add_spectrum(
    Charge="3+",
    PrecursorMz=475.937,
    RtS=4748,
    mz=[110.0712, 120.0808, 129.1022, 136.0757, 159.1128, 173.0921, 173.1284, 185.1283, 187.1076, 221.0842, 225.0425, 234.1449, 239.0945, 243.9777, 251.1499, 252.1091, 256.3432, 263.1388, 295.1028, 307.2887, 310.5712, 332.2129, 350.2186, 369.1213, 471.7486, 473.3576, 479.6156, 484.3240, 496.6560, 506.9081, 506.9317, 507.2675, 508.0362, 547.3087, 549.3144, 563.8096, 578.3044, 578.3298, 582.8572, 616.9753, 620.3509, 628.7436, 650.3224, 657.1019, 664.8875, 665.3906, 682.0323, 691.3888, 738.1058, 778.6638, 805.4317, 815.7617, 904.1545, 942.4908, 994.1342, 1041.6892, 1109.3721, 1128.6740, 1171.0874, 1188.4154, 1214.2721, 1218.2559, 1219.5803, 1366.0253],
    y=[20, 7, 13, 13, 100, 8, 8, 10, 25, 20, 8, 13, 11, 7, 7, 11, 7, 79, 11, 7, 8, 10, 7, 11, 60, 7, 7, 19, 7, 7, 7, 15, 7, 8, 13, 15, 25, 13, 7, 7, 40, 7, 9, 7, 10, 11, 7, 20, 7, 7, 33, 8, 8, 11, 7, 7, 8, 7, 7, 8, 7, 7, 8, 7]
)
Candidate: SVLAIHNIAFQGR
Estimated confidence: very strong
Could also be: none found
Formula: C64H104N20O17
Monoisotopic mass: 1424.7888 Da
Share of listed intensity explained: 44%
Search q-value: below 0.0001
Order not fixed by the main ion series: S1-V2, A4-I5, F10-R13
Explained peaks:
- 507.27: y4
- 578.30: y5
- 691.39: y6
- 805.43: y7
- 942.49: y8
- 471.75: y8^2
- 563.81: y10^2
- 620.35: y11^2
- 187.11: b2
- 159.11: a2
- 185.13: internal-LA
- 251.15: internal-IH
- 252.11: internal-HN
- 110.07: Imm-H
- 120.08: Imm-F

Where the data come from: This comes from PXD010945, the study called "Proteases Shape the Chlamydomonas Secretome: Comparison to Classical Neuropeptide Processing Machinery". Origin (species): Chlamydomonas reinhardtii. Digest: trypsin. Instrument | Orbitrap Fusion.